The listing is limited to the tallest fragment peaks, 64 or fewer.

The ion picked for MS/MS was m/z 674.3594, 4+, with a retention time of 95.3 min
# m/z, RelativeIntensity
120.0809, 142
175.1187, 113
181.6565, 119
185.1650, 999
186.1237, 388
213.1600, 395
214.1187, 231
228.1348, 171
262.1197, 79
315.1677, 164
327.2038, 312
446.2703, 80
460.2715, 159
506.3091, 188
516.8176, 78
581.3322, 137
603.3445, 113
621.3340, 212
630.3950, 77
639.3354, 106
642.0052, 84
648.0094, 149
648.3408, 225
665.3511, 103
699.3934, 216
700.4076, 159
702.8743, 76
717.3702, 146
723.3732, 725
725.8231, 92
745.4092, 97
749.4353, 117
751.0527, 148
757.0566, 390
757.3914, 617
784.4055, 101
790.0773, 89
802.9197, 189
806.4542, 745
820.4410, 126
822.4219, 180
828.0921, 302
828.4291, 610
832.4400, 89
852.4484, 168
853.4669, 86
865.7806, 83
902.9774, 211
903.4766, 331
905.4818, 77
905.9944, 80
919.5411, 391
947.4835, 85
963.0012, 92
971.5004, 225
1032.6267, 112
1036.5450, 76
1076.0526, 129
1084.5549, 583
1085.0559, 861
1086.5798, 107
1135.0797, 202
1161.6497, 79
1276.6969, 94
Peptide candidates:
* VLNVTPEHTVAEQDELLGKDLFAR 99%
Mods: none | Elemental formula: C119H192N32O39 | Monoisotopic mass: 2693.4024 Da | Share of listed intensity explained: 81% | Backbone bonds with an ion: 19 of 23 | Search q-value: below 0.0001 | Protein: Adenosine 5'-phosphosulfate reductase (cysH, P9WIK3) | Protein positions: 112-135 | Taxon: Mycobacterium tuberculosis | Stretches of unproven order: P6-E7, A11-E12, L21-A23
Assignments: 120.08 -> imm. F, 175.12 -> y1, 185.17 -> a2, 186.12 -> int GK, 213.16 -> b2, 214.12 -> int NV, 228.13 -> int LN, 315.17 -> int NVT, 327.20 -> b3, 460.27 -> y8 2+, 506.31 -> y4, 516.82 -> y9 2+, 581.33 -> y10 2+, 621.33 -> y5, 648.01 -> y17 3+, 648.34 -> y17 3+ M+1, 702.87 -> y12 2+, 723.37 -> y19 3+, 749.44 -> y6, 757.06 -> y20 3+, 757.39 -> y20 3+ M+1, 790.08 -> y21 3+, 802.92 -> y14 2+, 806.45 -> y7, 828.09 -> y22 3+, 828.43 -> y22 3+ M+1, 852.45 -> y15 2+, 865.78 -> y23 3+, 902.98 -> y16 2+, 903.48 -> y16 2+ M+1, 919.54 -> y8, 963.00 -> y17-NH3 2+, 971.50 -> y17 2+, 1032.63 -> y9, 1076.05 -> y19-NH3 2+, 1084.55 -> y19 2+, 1085.06 -> y19 2+ M+1, 1135.08 -> y20 2+, 1161.65 -> y10, 1276.70 -> y11

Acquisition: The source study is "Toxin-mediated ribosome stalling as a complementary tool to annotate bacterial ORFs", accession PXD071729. Sample source (organism): Mycobacterium tuberculosis H37Rv. The digesting enzyme was trypsin. Instrument of acquisition: Orbitrap Eclipse.